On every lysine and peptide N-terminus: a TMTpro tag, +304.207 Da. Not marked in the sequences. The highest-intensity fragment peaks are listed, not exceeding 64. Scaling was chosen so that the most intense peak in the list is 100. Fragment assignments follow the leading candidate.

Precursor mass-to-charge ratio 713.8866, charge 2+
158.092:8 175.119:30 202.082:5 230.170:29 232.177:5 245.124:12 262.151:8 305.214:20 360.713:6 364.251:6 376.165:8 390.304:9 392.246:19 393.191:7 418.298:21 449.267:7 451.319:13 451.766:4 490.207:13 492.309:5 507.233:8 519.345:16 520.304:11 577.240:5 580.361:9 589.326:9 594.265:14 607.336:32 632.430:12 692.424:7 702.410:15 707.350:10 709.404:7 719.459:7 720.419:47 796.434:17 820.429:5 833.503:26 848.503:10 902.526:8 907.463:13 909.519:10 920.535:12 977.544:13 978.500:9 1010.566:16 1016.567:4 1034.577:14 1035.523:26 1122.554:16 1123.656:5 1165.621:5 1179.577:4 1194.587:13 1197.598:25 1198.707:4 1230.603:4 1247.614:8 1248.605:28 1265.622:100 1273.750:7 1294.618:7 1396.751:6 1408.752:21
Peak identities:
* 175.119 = y1
* 262.151 = y2
* 393.191 = y3
* 507.233 = y4
* 594.265 = y5
* 707.350 = y6
* 820.429 = y7
* 907.463 = y8
* 978.500 = y9
* 1035.523 = y10
* 392.246 = b1
* 449.267 = b2
* 520.304 = b3
* 607.336 = b4
* 720.419 = b5
* 833.503 = b6
* 920.535 = b7
* 1034.577 = b8
* 1165.621 = b9
* 158.092 = y1-17
* 245.124 = y2-17
* 376.165 = y3-17
* 490.207 = y4-17
* 577.240 = y5-17
* 589.326 = b4-18
* 702.410 = b5-18
* 902.526 = b7-18
* 1016.567 = b8-18
* 364.251 = a1
* 492.309 = a3
* 692.424 = a5
* 202.082 = internal SN
* 305.214 = tag ion
Top candidate: SGASLLSNMSR - confident
Formula: C52[13C]7H104N16[15N]2O20S
Monoisotopic mass: 1425.7571 Da
Mass error: +1.1 ppm
Matched intensity: 49%
Bonds covered: 10 of 10
From protein: Plakophilin-1 (Pkp1, P97350)
Position in protein: 594-604
Precursor neutral mass: 1425.759 Da

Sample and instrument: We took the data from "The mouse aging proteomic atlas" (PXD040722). The biological material was derived from Mus musculus. Sample conditions: strain: C57BL/6J; genotype: wild type; mixed in run: ages 6, 15, 24 and 30 months. The enzyme used for digestion was trypsin. Acquired on Orbitrap Fusion Lumos.